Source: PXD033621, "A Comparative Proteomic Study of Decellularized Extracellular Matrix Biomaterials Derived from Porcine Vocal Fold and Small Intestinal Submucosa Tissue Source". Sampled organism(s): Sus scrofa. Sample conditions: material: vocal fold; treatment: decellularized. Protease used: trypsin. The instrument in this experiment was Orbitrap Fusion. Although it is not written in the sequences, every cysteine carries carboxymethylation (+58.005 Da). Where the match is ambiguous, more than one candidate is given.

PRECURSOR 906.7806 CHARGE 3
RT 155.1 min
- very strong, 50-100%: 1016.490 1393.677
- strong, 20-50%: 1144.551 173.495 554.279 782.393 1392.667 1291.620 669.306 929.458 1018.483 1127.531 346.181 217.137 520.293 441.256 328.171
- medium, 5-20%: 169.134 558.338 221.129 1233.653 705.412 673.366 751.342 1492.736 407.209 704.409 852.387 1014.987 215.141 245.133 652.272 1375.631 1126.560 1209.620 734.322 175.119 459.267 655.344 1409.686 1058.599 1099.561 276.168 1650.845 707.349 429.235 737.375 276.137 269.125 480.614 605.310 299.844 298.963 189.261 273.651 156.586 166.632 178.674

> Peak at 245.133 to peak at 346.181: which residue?
The spacing of 101.048 matches threonine (T), whose residue mass is 101.048.

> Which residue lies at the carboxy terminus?
Arginine, symbol R.

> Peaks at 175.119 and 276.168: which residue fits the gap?
The difference is 101.049, which corresponds to threonine (T), residue mass 101.048.

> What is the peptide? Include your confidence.
#1 IMTLVDPNGQGTVTFQSFIDFMTR (almost certain, 99%)

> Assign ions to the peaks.
175.119 y1
276.168 y2
407.209 y3
554.279 y4
669.306 y5
782.393 y6
929.458 y7
1016.490 y8
1144.551 y9
1291.620 y10
1392.667 y11
245.133 b2
346.181 b3
459.267 b4
558.338 b5
673.366 b6
1126.560 b11
652.272 y5-17
1127.531 y9-17
1375.631 y11-17
1014.987 y18-17^2
328.171 b3-18
441.256 b4-18
217.137 a2
215.141 int TL
269.125 int PNG
276.137 int FQ
429.235 int TLVD
1393.677 y11 iso1

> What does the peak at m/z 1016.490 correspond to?
Assignment for m/z 1016.490: y8, i.e. the last 8 residues (SFIDFMTR), charge 1+.